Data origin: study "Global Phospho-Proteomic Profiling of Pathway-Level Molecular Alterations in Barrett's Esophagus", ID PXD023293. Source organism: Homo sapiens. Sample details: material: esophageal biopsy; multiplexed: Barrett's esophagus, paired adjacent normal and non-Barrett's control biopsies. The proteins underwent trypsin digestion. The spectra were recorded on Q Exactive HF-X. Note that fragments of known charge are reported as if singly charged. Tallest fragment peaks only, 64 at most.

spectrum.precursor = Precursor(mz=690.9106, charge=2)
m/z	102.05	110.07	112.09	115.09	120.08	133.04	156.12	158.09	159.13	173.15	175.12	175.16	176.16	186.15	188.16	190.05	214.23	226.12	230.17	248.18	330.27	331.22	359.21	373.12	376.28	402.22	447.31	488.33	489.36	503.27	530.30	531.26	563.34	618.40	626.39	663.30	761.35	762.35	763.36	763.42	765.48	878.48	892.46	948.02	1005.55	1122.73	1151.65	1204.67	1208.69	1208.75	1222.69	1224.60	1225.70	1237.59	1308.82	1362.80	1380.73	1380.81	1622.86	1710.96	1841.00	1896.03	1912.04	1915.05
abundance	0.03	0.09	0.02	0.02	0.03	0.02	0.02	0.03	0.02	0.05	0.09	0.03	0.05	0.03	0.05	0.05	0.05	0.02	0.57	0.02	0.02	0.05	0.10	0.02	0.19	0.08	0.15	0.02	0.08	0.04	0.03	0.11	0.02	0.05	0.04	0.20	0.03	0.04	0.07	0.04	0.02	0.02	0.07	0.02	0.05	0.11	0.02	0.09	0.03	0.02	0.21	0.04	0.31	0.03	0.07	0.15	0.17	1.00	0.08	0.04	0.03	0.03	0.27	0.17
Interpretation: EEFK[+229.1629]ELK[+229.1629], 90%
Theoretical neutral mass: 1379.8066 Da
Error: +0.0 ppm
Explained intensity: 40%
Source protein: Prelamin-A/C (LMNA, P02545)
Protein's organism: Homo sapiens
Observed mass: 1379.807 Da
Order not shown by the fragments: none
Fragment matches:
m/z 376.28: y(1)
m/z 489.36: y(2)
m/z 618.40: y(3)
m/z 488.33: y(4)++
m/z 1122.73: y(5)
m/z 626.39: y(6)++
m/z 763.42: b(4)
m/z 892.46: b(5)
m/z 1005.55: b(6)
m/z 102.05: a(1)
m/z 1380.81: parent
m/z 120.08: immonium F
m/z 230.17: intact tag